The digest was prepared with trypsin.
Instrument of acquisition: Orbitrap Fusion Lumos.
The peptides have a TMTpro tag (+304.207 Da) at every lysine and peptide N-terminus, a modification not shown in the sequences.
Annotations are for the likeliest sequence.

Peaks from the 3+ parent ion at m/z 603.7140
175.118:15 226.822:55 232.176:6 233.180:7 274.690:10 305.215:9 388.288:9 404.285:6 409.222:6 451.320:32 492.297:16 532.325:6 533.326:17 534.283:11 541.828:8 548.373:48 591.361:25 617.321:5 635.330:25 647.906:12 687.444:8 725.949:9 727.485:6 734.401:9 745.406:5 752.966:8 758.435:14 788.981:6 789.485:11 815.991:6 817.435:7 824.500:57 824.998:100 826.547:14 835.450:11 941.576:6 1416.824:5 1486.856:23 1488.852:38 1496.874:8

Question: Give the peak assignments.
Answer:
591.361  b5^2
492.297  b3^2
175.118  y1
826.547  y8
647.906  b6^2
725.949  b8^2
305.215  intact tag
541.828  b4^2
687.444  y10^2
941.576  y9
727.485  y7

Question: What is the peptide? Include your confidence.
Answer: MKDVVIVGALR
Confidence: almost certain

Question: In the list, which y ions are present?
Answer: y1, y7, y8, y9 and y10.